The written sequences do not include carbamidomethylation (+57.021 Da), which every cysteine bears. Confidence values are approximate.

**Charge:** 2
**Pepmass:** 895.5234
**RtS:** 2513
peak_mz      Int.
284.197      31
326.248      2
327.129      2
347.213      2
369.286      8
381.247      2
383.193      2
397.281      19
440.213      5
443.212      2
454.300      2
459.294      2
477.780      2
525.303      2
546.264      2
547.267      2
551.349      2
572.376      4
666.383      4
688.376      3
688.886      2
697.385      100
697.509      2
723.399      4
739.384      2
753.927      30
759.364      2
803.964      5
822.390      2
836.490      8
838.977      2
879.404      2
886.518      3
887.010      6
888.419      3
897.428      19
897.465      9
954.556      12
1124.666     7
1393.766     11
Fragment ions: y4 459.29; y5 +I 572.38; y9 954.56; y9^2+ 477.78; y11 +GI 1124.67; y14 +PGD 1393.77; y14^2+ 697.39; y15^2+ +L 753.93; y17^2+ +AV 838.98; b3 +IAV 284.20; b4 +L 397.28; b6 +PG 551.35; b7 +D 666.38; b8 +G 723.40; b9 +I 836.49; y14-H2O^2+ 688.38; y14-NH3^2+ 688.89; a4 369.29; p-H2O^2+ 886.52; p-NH3^2+ 887.01; internal PGDG 327.13; internal AVLP 381.25; internal LPGD 383.19; internal PGDGI 440.21; internal VILQ 454.30
Candidates, best first:
- IAVLPGDGIGPEVILQAK (prob. 0.99)
Elemental formula: C82H140N20O24
Theoretical neutral mass: 1789.0349 Da
Bonds covered: 9 of 17
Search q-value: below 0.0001
Order not shown by the fragments: A2-V3, P5-G6, G10-V13, L15-K18

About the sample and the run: Sampled organism(s): Flavobacterium sp. F52. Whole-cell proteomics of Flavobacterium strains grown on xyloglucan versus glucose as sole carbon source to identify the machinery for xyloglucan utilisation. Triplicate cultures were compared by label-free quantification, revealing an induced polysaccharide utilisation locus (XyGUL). Sample conditions: material: whole cells; medium: minimal A medium with glucose. Protein digestion was performed with trypsin. Which instrument? Orbitrap Fusion.